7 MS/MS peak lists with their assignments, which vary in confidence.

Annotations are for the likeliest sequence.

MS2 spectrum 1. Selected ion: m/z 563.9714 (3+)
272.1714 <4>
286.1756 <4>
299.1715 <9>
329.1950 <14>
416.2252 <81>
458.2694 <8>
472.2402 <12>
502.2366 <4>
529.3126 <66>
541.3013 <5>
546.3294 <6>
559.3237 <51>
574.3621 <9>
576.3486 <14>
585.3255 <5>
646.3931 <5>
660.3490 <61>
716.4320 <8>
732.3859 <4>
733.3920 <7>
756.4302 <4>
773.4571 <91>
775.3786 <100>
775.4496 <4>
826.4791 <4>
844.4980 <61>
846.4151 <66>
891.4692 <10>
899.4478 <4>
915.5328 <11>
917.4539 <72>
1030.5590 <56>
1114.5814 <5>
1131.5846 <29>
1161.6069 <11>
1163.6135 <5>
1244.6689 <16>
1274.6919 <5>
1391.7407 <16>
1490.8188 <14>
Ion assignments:
y2	272.1714
y3	329.1950
y4	416.2252
y5	529.3126
y6	660.3490
y7	775.3786
y8	846.4151
y9	917.4539
y10	1131.5846
y11	1244.6689
y12	1391.7407
y13	1490.8188
b3	299.1715
b5	559.3237
b6	773.4571
b7	844.4980
b8	915.5328
b8^2+	458.2694
b9	1030.5590
b10	1161.6069
b11	1274.6919
y9-H2O	899.4478
b6-NH3	756.4302
b7-H2O	826.4791
internal K(+86.04)A	286.1756
internal K(+86.04)AAD	472.2402
internal FLK(+86.04)A	546.3294
internal VFLK(+86.04)	574.3621
Leading candidate: AQVFLK(+86.04)AADMLSGPR
Est. probability: 90%
Lower-ranked matches: none
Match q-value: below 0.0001; Precursor neutral mass: 1688.892 Da

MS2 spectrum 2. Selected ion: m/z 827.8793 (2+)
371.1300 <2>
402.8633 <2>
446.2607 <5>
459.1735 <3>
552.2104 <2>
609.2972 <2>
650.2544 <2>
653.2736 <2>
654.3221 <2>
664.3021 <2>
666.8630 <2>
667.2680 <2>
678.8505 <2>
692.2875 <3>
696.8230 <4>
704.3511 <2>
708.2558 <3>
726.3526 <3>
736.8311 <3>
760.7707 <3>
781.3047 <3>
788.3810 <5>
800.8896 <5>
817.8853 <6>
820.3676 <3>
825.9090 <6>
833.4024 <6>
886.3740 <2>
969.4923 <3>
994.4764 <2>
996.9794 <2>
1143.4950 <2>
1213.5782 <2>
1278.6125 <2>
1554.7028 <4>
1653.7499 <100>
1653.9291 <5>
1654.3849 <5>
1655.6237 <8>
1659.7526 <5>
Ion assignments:
y4	446.2607
y12	1554.7028
b11^2+	696.8230
precursor	1653.7499
Leading candidate: VYSC(+57.02)SM(+15.99)K(+86.04)SYALDK as its M+1 isotope
Est. probability: 25%
Lower-ranked matches: VYSC(+57.02)SM(+15.99)KSYALDK(+86.04) as its M+1 isotope (prob. 10%)
The fragments leave the site open.
Precursor neutral mass: 1653.744 Da (M+1 peak)

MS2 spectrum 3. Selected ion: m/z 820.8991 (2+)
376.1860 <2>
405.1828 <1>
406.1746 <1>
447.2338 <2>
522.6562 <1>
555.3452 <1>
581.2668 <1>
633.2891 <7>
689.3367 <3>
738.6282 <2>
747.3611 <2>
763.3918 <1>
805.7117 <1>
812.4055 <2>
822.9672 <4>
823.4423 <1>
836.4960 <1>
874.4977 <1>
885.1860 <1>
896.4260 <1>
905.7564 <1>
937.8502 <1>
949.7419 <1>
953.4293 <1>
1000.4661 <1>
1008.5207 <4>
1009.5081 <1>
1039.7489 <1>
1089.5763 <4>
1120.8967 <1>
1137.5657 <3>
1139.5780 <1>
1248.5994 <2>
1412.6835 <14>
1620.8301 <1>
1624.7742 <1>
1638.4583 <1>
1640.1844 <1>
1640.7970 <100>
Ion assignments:
y3	447.2338
y7	1008.5207
y8	1137.5657
y10	1412.6835
y11^2+	763.3918
b3	376.1860
b5	633.2891
y9-NH3	1248.5994
precursor	1640.7970
Leading candidate: DIFQEIFDK(+58.01)HYK
Est. probability: 70%
Lower-ranked matches: none
Precursor neutral mass: 1639.784 Da

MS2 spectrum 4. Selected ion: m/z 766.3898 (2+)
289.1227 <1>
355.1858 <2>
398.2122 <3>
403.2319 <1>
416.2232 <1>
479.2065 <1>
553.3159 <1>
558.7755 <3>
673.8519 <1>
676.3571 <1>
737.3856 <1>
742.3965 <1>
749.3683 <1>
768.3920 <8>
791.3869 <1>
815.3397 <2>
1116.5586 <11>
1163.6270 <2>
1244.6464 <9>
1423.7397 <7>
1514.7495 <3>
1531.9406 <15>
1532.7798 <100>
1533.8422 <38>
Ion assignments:
y5	676.3571
y6	791.3869
y9	1116.5586
y9^2+	558.7755
y10	1244.6464
b3	416.2232
b3-H2O	398.2122
Leading candidate: WTKPVEDSK(+86.04)EAR
Est. probability: 35%
Lower-ranked matches: none
Precursor neutral mass: 1530.765 Da

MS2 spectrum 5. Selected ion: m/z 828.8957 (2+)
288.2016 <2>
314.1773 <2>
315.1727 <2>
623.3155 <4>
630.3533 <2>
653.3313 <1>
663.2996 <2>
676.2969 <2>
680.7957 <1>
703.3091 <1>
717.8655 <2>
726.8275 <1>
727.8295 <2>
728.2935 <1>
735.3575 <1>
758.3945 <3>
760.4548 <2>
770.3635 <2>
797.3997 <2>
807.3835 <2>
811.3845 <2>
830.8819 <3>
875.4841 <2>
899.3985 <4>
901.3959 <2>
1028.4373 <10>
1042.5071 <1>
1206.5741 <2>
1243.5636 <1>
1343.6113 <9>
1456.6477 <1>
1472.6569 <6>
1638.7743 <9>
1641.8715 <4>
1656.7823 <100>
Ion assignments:
y2	288.2016
y5	623.3155
y6	770.3635
y7	899.3985
y8	1028.4373
y10	1343.6113
y11	1472.6569
b6	758.3945
y10-H2O^2+	663.2996
y11-H2O^2+	727.8295
b11-H2O^2+	676.2969
precursor	1656.7823
Leading candidate: AIETK(+86.04)EEM(+15.99)GDYIR
Est. probability: 90%
Lower-ranked matches: none
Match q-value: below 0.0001; Precursor neutral mass: 1655.777 Da

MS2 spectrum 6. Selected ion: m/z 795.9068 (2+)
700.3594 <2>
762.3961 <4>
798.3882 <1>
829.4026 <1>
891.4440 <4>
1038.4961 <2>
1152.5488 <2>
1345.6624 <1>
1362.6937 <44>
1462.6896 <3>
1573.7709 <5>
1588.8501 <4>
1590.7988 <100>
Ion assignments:
y6	762.3961
y7	891.4440
y8	1038.4961
y9	1152.5488
y11	1362.6937
b6	700.3594
b7	829.4026
y11-NH3	1345.6624
precursor	1590.7988
Leading candidate: VEPLNFEGSEK(+86.04)QK
Est. probability: 35%
Lower-ranked matches: none
Precursor neutral mass: 1589.799 Da

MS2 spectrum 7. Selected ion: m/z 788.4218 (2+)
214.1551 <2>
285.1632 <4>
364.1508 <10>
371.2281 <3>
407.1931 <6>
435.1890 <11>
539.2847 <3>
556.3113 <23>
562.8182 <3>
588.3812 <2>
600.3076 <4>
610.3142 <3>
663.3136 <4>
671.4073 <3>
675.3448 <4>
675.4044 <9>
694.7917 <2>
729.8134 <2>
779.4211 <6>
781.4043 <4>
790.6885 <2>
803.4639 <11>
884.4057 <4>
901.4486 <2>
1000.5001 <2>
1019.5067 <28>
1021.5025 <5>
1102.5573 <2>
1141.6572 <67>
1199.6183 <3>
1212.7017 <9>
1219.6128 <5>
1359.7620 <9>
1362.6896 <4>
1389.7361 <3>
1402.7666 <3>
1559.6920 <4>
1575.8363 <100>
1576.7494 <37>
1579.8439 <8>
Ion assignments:
y4	588.3812
y5	675.4044
y6	803.4639
y9	1141.6572
y10	1212.7017
y11	1359.7620
b3	364.1508
b4	435.1890
b8	901.4486
y9-NH3^2+	562.8182
b8-NH3	884.4057
a4	407.1931
precursor-H2O^2+	779.4211
precursor	1575.8363
Leading candidate: TDFAPQLQSLNK(+86.04)K
Est. probability: 55%
Lower-ranked matches: TDFAPQLQSLNKK(+86.04) (prob. 30%)
The fragments leave the site open.
Precursor neutral mass: 1574.829 Da

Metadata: Sample from Mus musculus. The peptides result from digestion with trypsin. MS instrument: timsTOF Pro. Fragment peaks have been charge-reduced to 1+ wherever their charge could be determined.